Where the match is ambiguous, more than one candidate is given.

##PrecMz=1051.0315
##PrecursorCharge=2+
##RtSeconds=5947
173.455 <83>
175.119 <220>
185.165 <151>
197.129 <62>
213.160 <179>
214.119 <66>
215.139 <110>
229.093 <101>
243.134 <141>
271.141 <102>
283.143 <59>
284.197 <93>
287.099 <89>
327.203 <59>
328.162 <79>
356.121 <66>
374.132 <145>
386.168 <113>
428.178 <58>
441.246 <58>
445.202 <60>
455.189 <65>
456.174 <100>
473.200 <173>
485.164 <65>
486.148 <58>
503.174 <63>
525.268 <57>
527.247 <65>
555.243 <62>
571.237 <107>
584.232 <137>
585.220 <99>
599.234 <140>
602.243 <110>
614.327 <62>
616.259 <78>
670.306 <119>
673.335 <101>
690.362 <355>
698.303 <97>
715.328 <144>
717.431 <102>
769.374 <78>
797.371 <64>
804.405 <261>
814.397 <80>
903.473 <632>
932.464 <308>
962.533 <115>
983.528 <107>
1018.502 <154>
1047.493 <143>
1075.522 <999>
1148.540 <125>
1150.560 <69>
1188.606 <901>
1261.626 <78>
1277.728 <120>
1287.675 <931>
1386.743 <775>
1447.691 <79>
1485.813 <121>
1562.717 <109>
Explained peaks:
y1 +R: 175.12
y6: 690.36
y7 +N: 804.41
y8 +V: 903.47
y9 +D: 1018.50
y10 +G: 1075.52
y11 +L: 1188.61
y12 +V: 1287.68
y13 +V: 1386.74
y14 +V: 1485.81
b2 +IE: 243.13
b6: 616.26
b7 +V: 715.33
b8 +V: 814.40
y6-NH3: 673.34
b6-NH3: 599.23
b7-NH3: 698.30
b8-NH3: 797.37
a2: 215.14
int. VL-CO: 185.17
int. VL: 213.16
int. NV: 214.12
int. GNV: 271.14
int. DGN: 287.10
int. SDGN: 374.13
int. DGNV: 386.17
Putative IDs:
1. IESDGNVVVLGDVNPSSMIR (confidence 0.99)
Mods: none | Matched intensity: 67% | Bond coverage: 11 of 19 | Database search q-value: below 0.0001 | Species: Fusobacterium nucleatum

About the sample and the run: This one is from Fusobacterium nucleatum subsp. nucleatum ATCC 23726. The sample: strain: ATCC 23726; material: cells; genome: NZ_CP028109.1. Proteins were subjected to digestion with trypsin. For these measurements the instrument was Orbitrap Fusion and fragmentation was done by HCD.